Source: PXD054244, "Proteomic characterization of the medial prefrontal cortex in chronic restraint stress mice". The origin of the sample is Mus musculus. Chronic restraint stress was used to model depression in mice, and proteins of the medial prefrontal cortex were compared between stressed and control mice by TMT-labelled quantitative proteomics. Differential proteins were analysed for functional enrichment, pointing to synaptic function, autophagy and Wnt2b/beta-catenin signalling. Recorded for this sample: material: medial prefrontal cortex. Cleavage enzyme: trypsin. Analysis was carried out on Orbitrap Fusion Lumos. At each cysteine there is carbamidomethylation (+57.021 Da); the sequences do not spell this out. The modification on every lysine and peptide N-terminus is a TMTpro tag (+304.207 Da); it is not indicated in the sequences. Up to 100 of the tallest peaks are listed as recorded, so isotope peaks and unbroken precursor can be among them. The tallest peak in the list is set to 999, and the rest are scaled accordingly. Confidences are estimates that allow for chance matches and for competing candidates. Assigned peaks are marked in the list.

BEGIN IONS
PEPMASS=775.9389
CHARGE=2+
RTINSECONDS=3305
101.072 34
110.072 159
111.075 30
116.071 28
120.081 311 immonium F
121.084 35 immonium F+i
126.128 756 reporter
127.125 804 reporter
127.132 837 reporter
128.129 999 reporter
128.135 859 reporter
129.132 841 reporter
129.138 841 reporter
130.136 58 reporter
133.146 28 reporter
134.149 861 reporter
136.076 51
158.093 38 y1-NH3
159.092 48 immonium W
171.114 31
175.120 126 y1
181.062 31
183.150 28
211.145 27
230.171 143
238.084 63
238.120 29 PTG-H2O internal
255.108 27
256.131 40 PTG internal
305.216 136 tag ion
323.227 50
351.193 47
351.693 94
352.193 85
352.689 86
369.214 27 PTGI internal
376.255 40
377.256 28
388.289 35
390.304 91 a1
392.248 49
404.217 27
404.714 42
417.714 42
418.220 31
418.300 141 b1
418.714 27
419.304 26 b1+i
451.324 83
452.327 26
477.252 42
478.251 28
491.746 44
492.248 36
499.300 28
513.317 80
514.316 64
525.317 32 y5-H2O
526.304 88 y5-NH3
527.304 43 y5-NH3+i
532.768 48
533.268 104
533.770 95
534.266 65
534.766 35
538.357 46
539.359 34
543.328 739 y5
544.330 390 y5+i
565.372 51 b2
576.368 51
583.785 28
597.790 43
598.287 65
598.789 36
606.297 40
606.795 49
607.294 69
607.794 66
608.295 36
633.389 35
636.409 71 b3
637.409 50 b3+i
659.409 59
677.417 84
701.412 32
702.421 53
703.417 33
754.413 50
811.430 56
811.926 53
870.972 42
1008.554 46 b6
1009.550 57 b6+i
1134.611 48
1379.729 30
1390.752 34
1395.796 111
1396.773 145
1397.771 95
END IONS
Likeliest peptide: LFAWADPTGIR
P(correct): 0.99
Elemental formula: C67[13C]7H112N16[15N]2O18
Precursor error: +3.5 ppm
Intensity explained: 72%
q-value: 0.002
Species: Mus musculus
Measured neutral mass: 1549.863 Da
Residues the ladder does not order: W4-D6, P7-I10